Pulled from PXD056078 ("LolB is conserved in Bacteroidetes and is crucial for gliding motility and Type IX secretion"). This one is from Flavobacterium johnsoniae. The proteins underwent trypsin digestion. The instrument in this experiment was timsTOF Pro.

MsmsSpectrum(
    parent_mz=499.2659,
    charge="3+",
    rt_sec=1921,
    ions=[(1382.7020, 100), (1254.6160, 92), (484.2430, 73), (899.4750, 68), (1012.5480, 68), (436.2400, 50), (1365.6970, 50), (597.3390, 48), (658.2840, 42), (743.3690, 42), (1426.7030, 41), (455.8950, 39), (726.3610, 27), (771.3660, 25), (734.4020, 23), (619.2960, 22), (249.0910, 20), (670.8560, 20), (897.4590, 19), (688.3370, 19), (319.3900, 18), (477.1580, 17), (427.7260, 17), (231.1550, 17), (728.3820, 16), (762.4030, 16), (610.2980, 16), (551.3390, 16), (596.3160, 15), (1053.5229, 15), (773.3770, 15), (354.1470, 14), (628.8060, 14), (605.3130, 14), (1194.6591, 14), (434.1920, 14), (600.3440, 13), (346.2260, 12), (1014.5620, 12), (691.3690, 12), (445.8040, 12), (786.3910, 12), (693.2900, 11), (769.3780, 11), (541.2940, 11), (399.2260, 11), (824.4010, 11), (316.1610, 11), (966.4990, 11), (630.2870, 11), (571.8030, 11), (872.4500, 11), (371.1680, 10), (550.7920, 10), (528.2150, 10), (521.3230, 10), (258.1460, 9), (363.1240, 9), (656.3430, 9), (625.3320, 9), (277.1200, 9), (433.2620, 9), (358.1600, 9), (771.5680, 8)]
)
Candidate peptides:
- LKDELYHIISQH, 99%
Chemical formula: C68H106N18O20
Monoisotopic mass: 1494.7831 Da
Precursor mass error: -4.8 ppm
Share of listed intensity explained: 45%
Cleavages seen: 8 of 11
Protein match: ATP-dependent Clp protease proteolytic subunit (clpP, A0A1M6RHV8)
Position in protein: 177-188
Taxon: Flavobacterium johnsoniae
Termini: one end was not made by the enzyme
Order not shown by the fragments: D3-L5, S10-Q11
Peak identities: 354.1470 y3-NH3, 358.1600 int. DEL, 371.1680 y3, 484.2430 y4, 597.3390 y5, 619.2960 y10-NH3++, 670.8560 b11++, 734.4020 y6, 762.4030 b6, 897.4590 y7, 899.4750 b7, 1012.5480 b8, 1194.6591 b10-H2O, 1254.6160 y10, 1365.6970 y11-NH3, 1382.7020 y11